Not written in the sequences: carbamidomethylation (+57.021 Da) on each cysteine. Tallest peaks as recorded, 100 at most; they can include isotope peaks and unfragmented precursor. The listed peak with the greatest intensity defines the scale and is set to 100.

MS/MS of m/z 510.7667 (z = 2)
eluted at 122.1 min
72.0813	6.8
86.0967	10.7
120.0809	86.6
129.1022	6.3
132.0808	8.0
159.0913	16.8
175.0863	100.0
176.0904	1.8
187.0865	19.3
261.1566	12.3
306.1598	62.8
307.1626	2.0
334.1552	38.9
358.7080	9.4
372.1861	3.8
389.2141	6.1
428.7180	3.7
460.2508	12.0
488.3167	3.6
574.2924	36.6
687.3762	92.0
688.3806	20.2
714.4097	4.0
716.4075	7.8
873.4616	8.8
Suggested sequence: FWLNAQGGK, probability 0.99
Theoretical neutral mass: 1019.5189 Da | Precursor mass error: -0.0 ppm | Intensity explained: 72% | Cleavages seen: 6 of 8 | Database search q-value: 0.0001 | Organism: Pseudomonas putida
Matched peaks:
m/z 261.1566: y3 +GGK
m/z 389.2141: y4 +Q
m/z 460.2508: y5 +A
m/z 574.2924: y6 +N
m/z 687.3762: y7 +L
m/z 873.4616: y8 +W
m/z 334.1552: b2 +FW
m/z 129.1022: y1-H2O
m/z 372.1861: y4-NH3
m/z 428.7180: y8-NH3++
m/z 306.1598: a2
m/z 86.0967: imm L/I
m/z 120.0809: imm F
m/z 159.0913: imm W
m/z 307.1626: a2 isotope
m/z 688.3806: y7 isotope

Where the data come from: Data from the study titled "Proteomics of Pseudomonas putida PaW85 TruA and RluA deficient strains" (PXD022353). The sample was sourced from Pseudomonas putida KT2440. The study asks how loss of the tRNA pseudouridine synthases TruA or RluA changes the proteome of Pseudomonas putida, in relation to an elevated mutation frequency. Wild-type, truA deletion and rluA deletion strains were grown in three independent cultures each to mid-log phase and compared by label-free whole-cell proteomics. The protein sample was treated with trypsin for digestion. MS instrument: LTQ Orbitrap XL.